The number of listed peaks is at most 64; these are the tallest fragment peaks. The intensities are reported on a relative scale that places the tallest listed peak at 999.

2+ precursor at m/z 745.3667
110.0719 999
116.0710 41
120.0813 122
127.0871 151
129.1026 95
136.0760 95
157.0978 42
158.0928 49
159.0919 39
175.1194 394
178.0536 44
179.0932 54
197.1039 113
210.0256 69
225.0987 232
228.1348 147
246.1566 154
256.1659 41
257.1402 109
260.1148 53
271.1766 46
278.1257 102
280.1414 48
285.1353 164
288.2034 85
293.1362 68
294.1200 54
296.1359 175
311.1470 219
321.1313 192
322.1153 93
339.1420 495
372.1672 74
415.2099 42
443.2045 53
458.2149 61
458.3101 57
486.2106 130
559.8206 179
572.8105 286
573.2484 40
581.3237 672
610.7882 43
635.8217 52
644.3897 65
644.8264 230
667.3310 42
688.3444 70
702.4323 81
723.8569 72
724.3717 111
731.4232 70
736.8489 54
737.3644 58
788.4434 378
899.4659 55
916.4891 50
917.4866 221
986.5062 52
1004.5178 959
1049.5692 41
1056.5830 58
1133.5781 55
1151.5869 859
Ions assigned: y1 +R = 175.1194, y2 +I = 288.2034, y4 +GI = 458.3101, y5 +W = 644.3897, y6 +S = 731.4232, y7 +G = 788.4434, y8 +E = 917.4866, y9 +S = 1004.5178, y10 +F = 1151.5869, y11 2+ +H = 644.8264, y12 2+ +S = 688.3444, b3 +(carb)-ASH = 339.1420, b4 +F = 486.2106, b5 +S = 573.2484, y1-NH3 = 158.0928, y2-NH3 = 271.1766, y9-H2O = 986.5062, y10-H2O = 1133.5781, y11-H2O 2+ = 635.8217, b3-H2O = 321.1313, a3 = 311.1470, a4 = 458.2149, precursor-NH3 2+ = 736.8489, internal SH-CO = 197.1039, internal SH = 225.0987, internal HF-CO = 257.1402, internal HF = 285.1353, internal SHF = 372.1672, immonium H = 110.0719, immonium F = 120.0813, immonium W = 159.0919
Best candidate: (carb)-ASHFSEGSWGIIR
Match confidence: fairly high, 90%
Calculated mass: 1488.7110 Da
Precursor error: +5.3 ppm
Share of listed intensity explained: 67%
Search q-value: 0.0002
Protein match: Plastocyanin-like domain-containing protein (NITINOP_0723, A0A0S4KVS0)
Protein's organism: Candidatus Nitrospira
Residues whose order the peaks leave open: G10-I11

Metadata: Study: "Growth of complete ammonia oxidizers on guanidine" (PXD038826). Sample species: Candidatus Nitrospira inopinata. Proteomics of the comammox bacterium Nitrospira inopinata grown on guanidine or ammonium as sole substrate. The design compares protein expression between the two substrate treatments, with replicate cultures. Proteins were cut into peptides with trypsin. The measurements used Q Exactive HF as the mass spectrometer and HCD for fragmentation.